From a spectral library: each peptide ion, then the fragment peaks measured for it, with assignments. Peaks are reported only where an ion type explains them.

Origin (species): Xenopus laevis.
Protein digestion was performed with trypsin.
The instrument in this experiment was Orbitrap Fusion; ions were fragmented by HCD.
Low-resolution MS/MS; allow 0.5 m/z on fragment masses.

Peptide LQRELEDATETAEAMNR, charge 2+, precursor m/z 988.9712
157.1 9 y1-H2O+
175.2 31 y1+
242.2 13 b2+
272.2 10 y2-NH3+
381.3 11 b3-NH3+
398.2 9 b3+
491.3 38 y4+
492.4 13 y4+ iso1
510.2 11 b4-NH3+
527.3 12 b4+
769.3 20 b6+
792.5 20 y7+
868.4 18 y15++
884.5 100 b7+
885.4 48 b7+ iso1
980.1 62 precursor-H2O++
981.0 77 precursor-NH3++
1093.5 88 y10+
1094.5 57 y10+ iso1
1185.6 18 b10+
1208.5 25 y11+
1209.5 16 y11+ iso1
1319.4 8 y12-H2O+
1337.5 8 y12+
1450.7 20 y13+
1451.6 13 y13+ iso1
1557.7 9 b14+
1558.7 7 b14+ iso1
1562.7 4 y14-NH3+
1718.6 2 y15-NH3+
Assignment confidence: almost certain, 99%

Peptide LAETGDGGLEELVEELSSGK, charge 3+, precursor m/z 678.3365
129.0 38 y1-H2O+
147.1 30 y1+
185.1 30 b2+
291.2 34 y3+
378.1 65 y4+
491.3 30 y5+
587.3 20 b6+
620.2 44 y6+
701.3 50 b8+
731.4 25 y7-H2O+
749.4 90 y7+
830.5 22 y8-H2O+
848.4 100 y8+
849.3 21 y8+ iso1
943.3 24 b10+
961.4 30 y9+
1072.5 34 b11+
1073.5 21 b11+ iso1
1090.5 35 y10+
1091.6 14 y10+ iso1
1201.6 6 y11-H2O+
1219.7 7 y11+
1332.7 3 y12+
1543.6 3 y15-H2O+
1561.8 3 y15+
1829.9 3 b18+
Assignment confidence: almost certain, 99%

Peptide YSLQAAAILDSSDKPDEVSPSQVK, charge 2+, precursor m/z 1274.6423
229.2 15 y2-NH3+
346.1 14 b3-H2O+
558.3 11 y5+
688.1 25 b7-NH3+
705.2 34 b7+
818.3 34 b8+
873.4 20 y8+
993.7 24 y19++
1067.4 20 y10-H2O+
1085.2 32 y10+
1213.7 26 y11+
1266.0 100 precursor-H2O++
1397.6 15 y13-H2O+
1502.6 26 y14+
1617.8 19 y15+
1730.6 11 y16+
1843.6 8 y17+
1914.9 12 y18+
Assignment confidence: almost certain, 99%

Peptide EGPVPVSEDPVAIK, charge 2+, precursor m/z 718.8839
129.1 16 y1-H2O+
147.1 15 y1+
169.1 56 b2-H2O+
187.0 32 b2+
266.1 24 b3-H2O+
284.2 84 b3+
355.2 30 a4+
365.1 8 b4-H2O+
383.2 7 b4+
430.2 9 y4+
518.9 10 y10-H2O++
527.4 43 y5+
642.2 7 y6+
795.3 12 b8+
858.4 23 y8+
859.3 15 y8+ iso1
957.5 9 y9+
1054.5 100 y10+
1055.5 84 y10+ iso1
1135.5 4 y11-H2O+
1153.6 4 y11+
Assignment confidence: almost certain, 99%

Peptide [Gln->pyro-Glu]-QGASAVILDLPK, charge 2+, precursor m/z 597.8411
129.1 55 y1-H2O+
147.2 28 y1+
212.1 21 a3+
226.1 20 y2-H2O+
244.1 100 y2+
299.1 23 a4+
309.0 80 b4-H2O+
357.3 30 y3+
380.2 97 b5-H2O+
398.2 45 b5+
472.3 26 y4+
497.2 34 b6+
585.3 45 y5+
610.3 11 b7+
698.4 92 y6+
699.5 44 y6+ iso1
797.4 46 y7+
838.4 7 b9+
868.6 15 y8+
933.6 8 b10-H2O+
1008.7 6 y10-H2O+
Assignment confidence: almost certain, 99%